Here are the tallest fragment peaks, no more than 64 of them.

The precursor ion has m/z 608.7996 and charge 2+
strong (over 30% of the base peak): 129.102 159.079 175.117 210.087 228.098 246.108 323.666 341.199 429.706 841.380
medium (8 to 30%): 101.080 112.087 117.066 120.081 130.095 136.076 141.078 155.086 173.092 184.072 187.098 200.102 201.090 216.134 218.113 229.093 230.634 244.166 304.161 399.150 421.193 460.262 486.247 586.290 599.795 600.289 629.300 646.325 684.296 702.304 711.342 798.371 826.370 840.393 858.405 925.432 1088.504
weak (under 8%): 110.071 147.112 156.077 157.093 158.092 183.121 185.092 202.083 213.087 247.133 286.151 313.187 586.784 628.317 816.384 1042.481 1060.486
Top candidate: [Carbamidomethyl]-STLPDADRER
Reliability: 75%
Measured neutral mass: 1215.585 Da
Explained peaks:
- 228.098: b2-H2O
- 323.666: y5^2
- 175.117: y1
- 429.706: y7^2
- 246.108: b2
- 841.380: y7-NH3
- 460.262: y3
- 840.393: y7-H2O
- 858.405: y7
- 486.247: y8^2
- 399.150: int PDAD
- 421.193: y7-NH3^2
- 218.113: a2
- 599.795: parent-H2O^2
- 646.325: y5
- 117.066: a1
- 600.289: parent-NH3^2
- 629.300: y5-NH3
- 304.161: y2
- 684.296: int PDADRE
- 112.087: immonium R-NH3
- 628.317: y5-H2O
- 286.151: y2-H2O
- 158.092: y1-NH3
- 1042.481: b9
- 213.087: int PD
- 185.092: int PD-CO

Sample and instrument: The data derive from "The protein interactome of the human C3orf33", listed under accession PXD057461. Derived from Homo sapiens. Sample conditions: strain: U2OS; material: cells; genotype: stable expression of 3xFlag-tagged C3orf33; treatment: anti-Flag affinity purification; medium: DMEM high glucose with 10% FBS; extract: anti-Flag bead eluate (3xFlag peptide competition). Enzymatic digestion was performed using trypsin. Data acquired on Q Exactive.